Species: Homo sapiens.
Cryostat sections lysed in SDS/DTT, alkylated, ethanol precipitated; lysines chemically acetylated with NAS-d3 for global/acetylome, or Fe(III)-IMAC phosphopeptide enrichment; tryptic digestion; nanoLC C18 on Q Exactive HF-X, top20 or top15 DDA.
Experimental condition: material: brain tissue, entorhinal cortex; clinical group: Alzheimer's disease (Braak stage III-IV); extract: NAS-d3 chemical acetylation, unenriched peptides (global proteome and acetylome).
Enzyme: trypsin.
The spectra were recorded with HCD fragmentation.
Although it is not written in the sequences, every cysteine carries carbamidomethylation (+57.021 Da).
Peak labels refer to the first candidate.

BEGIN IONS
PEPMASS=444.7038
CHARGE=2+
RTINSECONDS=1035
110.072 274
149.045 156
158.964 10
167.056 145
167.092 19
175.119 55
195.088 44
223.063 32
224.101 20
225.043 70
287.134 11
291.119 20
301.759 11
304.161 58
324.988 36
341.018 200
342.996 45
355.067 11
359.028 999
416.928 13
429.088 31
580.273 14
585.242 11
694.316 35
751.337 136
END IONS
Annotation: 175.119: y1 +R; 304.161: y2 +E; 580.273: y4 +FE; 694.316: y5 +N; 751.337: y6 +G; 195.088: b2 +HG; 585.242: b5 +NFE; 287.134: y2-17; 291.119: b3-18; 167.092: a2; 110.072: H immonium
Peptide: HGNFEER
Assignment confidence: 0.99
Formula: C37H53N13O13 | Calculated mass: 887.3886 Da | Precursor error: +5.0 ppm | Explained intensity: 28% | Bonds covered: 5 of 6 | Source protein: Liprin-alpha-3 (PPFIA3, O75145) | Location: 392-398 | Residues the ladder does not order: F4-E5